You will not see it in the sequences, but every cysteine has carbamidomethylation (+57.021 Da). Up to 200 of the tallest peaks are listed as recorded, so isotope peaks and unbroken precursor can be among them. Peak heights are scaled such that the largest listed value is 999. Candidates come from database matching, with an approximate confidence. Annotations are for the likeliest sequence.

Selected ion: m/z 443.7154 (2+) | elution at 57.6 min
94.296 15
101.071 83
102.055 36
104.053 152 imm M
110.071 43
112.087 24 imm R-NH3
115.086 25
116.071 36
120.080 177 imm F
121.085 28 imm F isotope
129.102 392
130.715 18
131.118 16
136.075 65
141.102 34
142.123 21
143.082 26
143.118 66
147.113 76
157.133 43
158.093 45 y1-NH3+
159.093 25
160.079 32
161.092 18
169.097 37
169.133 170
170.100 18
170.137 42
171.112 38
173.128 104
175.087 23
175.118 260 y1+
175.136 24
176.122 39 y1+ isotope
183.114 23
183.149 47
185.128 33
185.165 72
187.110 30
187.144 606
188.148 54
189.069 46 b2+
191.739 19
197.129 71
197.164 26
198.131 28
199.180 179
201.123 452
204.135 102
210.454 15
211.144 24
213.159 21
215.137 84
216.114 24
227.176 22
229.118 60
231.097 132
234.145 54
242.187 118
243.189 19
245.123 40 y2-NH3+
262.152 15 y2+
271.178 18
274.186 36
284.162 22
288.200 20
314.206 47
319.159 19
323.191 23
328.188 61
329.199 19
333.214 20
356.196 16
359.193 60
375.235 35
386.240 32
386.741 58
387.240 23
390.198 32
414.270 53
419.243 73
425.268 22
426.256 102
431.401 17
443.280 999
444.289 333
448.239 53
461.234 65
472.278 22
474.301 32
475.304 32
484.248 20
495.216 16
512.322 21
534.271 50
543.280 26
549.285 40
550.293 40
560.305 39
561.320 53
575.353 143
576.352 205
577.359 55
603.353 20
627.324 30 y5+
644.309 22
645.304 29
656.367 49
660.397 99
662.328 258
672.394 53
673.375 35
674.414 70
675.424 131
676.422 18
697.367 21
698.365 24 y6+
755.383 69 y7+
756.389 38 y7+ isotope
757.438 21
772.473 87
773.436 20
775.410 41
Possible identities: {"MGAFFASR": "90%"}
Modifications: none
Chemical formula: C40H59N11O10S
Calculated monoisotopic mass: 885.4167 Da
Precursor mass error: -0.5 ppm
Explained intensity: 11%
Backbone bonds with an ion: 5 of 7
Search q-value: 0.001
Source protein: Leucine/isoleucine/valine transporter subunit, ATP-binding component of ABC superfamily (livF1, Q1LKH3)
Protein's organism: Cupriavidus metallidurans
Order taken from the database: F4-A6
Likely co-fragmented peptide: LGKEDLLVAADGK (3+, m/z 443.59): 147.113 y1+, 171.112 b2+, 204.135 y2+, 319.159 y3+, 390.198 y4+, 461.234 y5+, 543.280 b5+, 560.305 y6+

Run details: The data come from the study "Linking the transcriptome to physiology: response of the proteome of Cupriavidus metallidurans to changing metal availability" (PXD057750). The material is from Cupriavidus metallidurans CH34. Proteins were subjected to digestion with trypsin. Instrument: Orbitrap Exploris 480, HCD.